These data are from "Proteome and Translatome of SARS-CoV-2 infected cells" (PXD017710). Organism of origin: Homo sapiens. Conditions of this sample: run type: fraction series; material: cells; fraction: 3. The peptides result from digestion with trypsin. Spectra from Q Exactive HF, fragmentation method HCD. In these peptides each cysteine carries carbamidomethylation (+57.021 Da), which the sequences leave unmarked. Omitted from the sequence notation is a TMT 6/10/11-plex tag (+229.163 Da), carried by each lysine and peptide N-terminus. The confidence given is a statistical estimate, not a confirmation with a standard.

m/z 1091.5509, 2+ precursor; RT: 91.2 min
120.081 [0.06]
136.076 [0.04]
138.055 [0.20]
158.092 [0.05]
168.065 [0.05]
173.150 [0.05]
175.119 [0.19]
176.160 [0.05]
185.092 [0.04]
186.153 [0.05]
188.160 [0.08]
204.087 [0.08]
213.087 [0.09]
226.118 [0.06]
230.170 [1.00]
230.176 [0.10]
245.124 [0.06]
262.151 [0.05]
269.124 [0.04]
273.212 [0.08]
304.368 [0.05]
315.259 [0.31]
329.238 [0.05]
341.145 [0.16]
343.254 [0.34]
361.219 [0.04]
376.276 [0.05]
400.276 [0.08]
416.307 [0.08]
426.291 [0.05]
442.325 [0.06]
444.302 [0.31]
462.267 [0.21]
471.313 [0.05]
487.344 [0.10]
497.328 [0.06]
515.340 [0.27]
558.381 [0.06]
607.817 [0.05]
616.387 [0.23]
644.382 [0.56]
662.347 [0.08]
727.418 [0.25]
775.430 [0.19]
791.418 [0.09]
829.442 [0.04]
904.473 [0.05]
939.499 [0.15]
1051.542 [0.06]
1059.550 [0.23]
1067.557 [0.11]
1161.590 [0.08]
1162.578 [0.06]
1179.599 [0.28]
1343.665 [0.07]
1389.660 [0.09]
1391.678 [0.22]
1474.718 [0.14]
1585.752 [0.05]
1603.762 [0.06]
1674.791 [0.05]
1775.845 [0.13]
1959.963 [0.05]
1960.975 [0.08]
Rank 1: LTAEM(ox)PDQFEIAETVSR
Est. probability: 99%
Lower-ranked matches: none
Formula: C91[13C]4H153N22[15N]O33S
Calculated mass: 2181.0826 Da
Precursor error: +2.1 ppm
Share of listed intensity explained: 81%
Cleavages seen: 14 of 16
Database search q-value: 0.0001
From protein: Tight junction protein ZO-3 (TJP3, O95049)
Protein's organism: Homo sapiens
Observed mass: 2181.087 Da
Stretches of unproven order: P6-D7, A12-E13
Annotated peaks: 230.17 whole tag; 644.38 b4; 343.25 b1; 315.26 a1; 444.30 b2; 1179.60 y10; 515.34 b3; 727.42 b5-CH4SO; 616.39 a4; 1059.55 p-CH4SO++; 1391.68 y12; 462.27 y4; 175.12 y1; 775.43 y7; 341.15 internal PDQ; 939.50 b7-CH4SO; 1474.72 y13-CH4SO; 1775.85 y16-CH4SO; 1067.56 b8-CH4SO; 487.34 a3; 213.09 internal PD; 791.42 b5; 1389.66 b10-H2O; 1161.59 y10-H2O; 416.31 a2; 662.35 y6; 1343.67 b10-CH4SO; 1603.76 y14-CH4SO; 245.12 y2-NH3; 1162.58 y10-NH3; 1051.54 y9; 497.33 b3-H2O; 120.08 immonium F; 426.29 b2-H2O; 158.09 y1-NH3; 904.47 y8; 1674.79 y15-CH4SO; 262.15 y2; 361.22 y3; 185.09 internal PD-CO